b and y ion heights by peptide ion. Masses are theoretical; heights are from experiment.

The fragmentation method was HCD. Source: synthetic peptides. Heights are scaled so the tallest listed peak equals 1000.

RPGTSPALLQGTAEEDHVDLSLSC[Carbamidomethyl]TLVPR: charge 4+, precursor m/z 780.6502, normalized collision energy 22
272.17 / 200 "y2";
371.24 / 100 "y3";
447.26 / 150 "b9++";
511.29 / 100 "b10++";
585.37 / 100 "y5";
745.40 / 50 "y6";
780.72 / 1000 "y21+++";
792.40 / 100 "b23+++";
832.43 / 100 "y7";
935.45 / 50 "y16++";
1044.52 / 50 "b20++";
1050.01 / 200 "y19++";
1088.04 / 50 "b21++";
1114.04 / 50 "y20++"

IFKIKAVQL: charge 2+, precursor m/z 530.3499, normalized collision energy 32
132.10 / 210 "y1";
260.16 / 210 "y2";
261.16 / 310 "b2";
351.24 / 10 "b6++";
359.23 / 40 "y3";
389.25 / 140 "b3";
400.27 / 280 "y7++";
400.77 / 140 "b7++";
430.27 / 20 "y4";
464.80 / 80 "b8++";
473.81 / 410 "y8++";
502.34 / 180 "b4";
558.36 / 370 "y5";
630.43 / 40 "b5";
671.45 / 560 "y6";
701.47 / 100 "b6";
799.54 / 1000 "y7";
800.54 / 490 "b7";
928.60 / 90 "b8";
946.61 / 310 "y8"

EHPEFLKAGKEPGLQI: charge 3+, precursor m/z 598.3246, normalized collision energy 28
132.10 / 110 "y1";
260.16 / 100 "y2";
267.11 / 810 "b2";
476.75 / 20 "b8++";
493.20 / 20 "b4";
505.26 / 20 "b9++";
520.81 / 40 "y10++";
527.32 / 140 "y5";
569.31 / 10 "b10++";
633.83 / 30 "b11++";
640.27 / 60 "b5";
650.88 / 40 "y12++";
656.36 / 20 "y6";
710.86 / 10 "b13++";
715.41 / 20 "y13++";
753.36 / 100 "b6";
763.93 / 1000 "y14++";
767.41 / 100 "b14++";
784.46 / 10 "y7";
831.44 / 80 "b15++";
841.48 / 90 "y8";
912.51 / 140 "y9";
1040.61 / 40 "y10"

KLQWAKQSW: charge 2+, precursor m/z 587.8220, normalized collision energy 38
205.10 / 1000 "y1";
242.19 / 242 "b2";
292.13 / 788 "y2";
370.24 / 303 "b3";
420.19 / 91 "y3";
442.26 / 61 "b7++";
485.78 / 91 "b8++";
548.28 / 455 "y4";
556.32 / 151 "b4";
619.32 / 273 "y5";
627.36 / 394 "b5";
755.46 / 333 "b6";
805.40 / 182 "y6";
883.51 / 91 "b7";
933.46 / 61 "y7"

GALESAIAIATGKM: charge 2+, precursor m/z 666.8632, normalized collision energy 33
129.07 / 100 "b2";
150.06 / 80 "y1";
242.15 / 830 "b3";
278.15 / 230 "y2";
335.17 / 420 "y3";
371.19 / 220 "b4";
436.22 / 720 "y4";
458.22 / 90 "b5";
507.26 / 1000 "y5";
529.26 / 270 "b6";
592.34 / 10 "b13++";
620.34 / 470 "y6";
638.35 / 30 "y13++";
642.35 / 110 "b7";
691.38 / 860 "y7";
713.38 / 140 "b8";
804.46 / 550 "y8";
826.47 / 40 "b9";
875.50 / 340 "y9";
897.50 / 10 "b10";
962.53 / 870 "y10";
1055.57 / 20 "b12";
1091.58 / 470 "y11";
1204.66 / 40 "y12"

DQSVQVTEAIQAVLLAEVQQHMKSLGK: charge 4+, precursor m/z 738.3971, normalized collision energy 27
147.11 / 59 "y1";
159.11 / 103 "y3++";
204.13 / 74 "y2";
244.09 / 618 "b2";
317.22 / 29 "y3";
331.12 / 235 "b3";
404.25 / 103 "y4";
430.19 / 132 "b4";
490.27 / 29 "y13+++";
527.96 / 29 "y14+++";
528.78 / 29 "y9++";
532.35 / 44 "y5";
558.25 / 132 "b5";
578.32 / 103 "y10++";
584.67 / 29 "y16+++";
627.35 / 44 "y17+++";
642.84 / 191 "y11++";
657.32 / 221 "b6";
663.39 / 59 "y6";
665.05 / 44 "y18+++";
678.36 / 824 "y12++";
731.74 / 15 "y20+++";
734.90 / 926 "y13++";
758.37 / 44 "b7";
765.42 / 59 "y21+++";
791.44 / 1000 "y14++";
800.44 / 88 "y7";
840.98 / 676 "y15++";
841.13 / 88 "y23+++";
849.78 / 88 "b23+++";
876.50 / 941 "y16++";
887.41 / 103 "b8";
916.48 / 29 "b25+++";
928.50 / 29 "y8";
940.52 / 838 "y17++";
958.45 / 382 "b9";
997.07 / 221 "y18++";
1032.59 / 250 "y19++";
1056.56 / 59 "y9";
1071.53 / 88 "b10";
1097.11 / 177 "y20++";
1147.63 / 294 "y21++";
1155.63 / 29 "y10";
1197.16 / 162 "y22++";
1261.19 / 29 "y23++";
1270.63 / 59 "b12";
1284.67 / 44 "y11";
1355.71 / 59 "y12";
1369.70 / 15 "b13";
1581.88 / 15 "y14"

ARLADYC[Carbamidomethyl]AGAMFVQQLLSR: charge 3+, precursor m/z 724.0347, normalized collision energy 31
175.12 / 160 "y1";
262.15 / 490 "y2";
345.68 / 30 "b6++";
372.72 / 40 "y6++";
375.24 / 330 "y3";
412.27 / 30 "b4";
422.26 / 30 "y7++";
425.70 / 90 "b7++";
461.22 / 70 "b8++";
488.32 / 290 "y4";
489.73 / 250 "b9++";
495.79 / 40 "y8++";
525.25 / 250 "b10++";
527.29 / 190 "b5";
561.31 / 10 "y9++";
590.77 / 70 "b11++";
616.38 / 470 "y5";
664.30 / 60 "b12++";
690.36 / 160 "b6";
713.83 / 20 "b13++";
744.44 / 1000 "y6";
822.41 / 30 "y14++";
841.89 / 40 "b15++";
843.50 / 790 "y7";
850.39 / 120 "b7";
898.43 / 20 "b16++";
921.42 / 100 "b8";
978.45 / 300 "b9";
990.57 / 750 "y8";
1049.48 / 670 "b10";
1121.61 / 320 "y9";
1180.52 / 350 "b11";
1192.65 / 50 "y10";
1249.67 / 110 "y11";
1320.71 / 30 "y12";
1327.59 / 140 "b12";
1426.66 / 50 "b13";
1554.72 / 10 "b14"

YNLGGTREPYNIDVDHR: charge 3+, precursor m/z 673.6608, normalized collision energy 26
175.12 / 30 "y1";
263.64 / 20 "y4++";
278.11 / 600 "b2";
312.18 / 330 "y2";
321.15 / 20 "y5++";
377.70 / 40 "y6++";
391.20 / 100 "b3";
427.20 / 30 "y3";
434.72 / 40 "y7++";
526.27 / 80 "y4";
564.78 / 30 "y9++";
576.28 / 20 "b10++";
633.30 / 60 "b11++";
641.30 / 230 "y5";
689.84 / 30 "b12++";
707.35 / 30 "y11++";
747.35 / 20 "b13++";
754.38 / 80 "y6";
757.87 / 30 "y12++";
786.38 / 160 "y13++";
814.89 / 1000 "y14++";
868.43 / 90 "y7";
871.43 / 790 "y15++";
891.43 / 40 "b8";
928.46 / 200 "y16++";
988.48 / 40 "b9";
1151.55 / 10 "b10";
1265.59 / 40 "b11"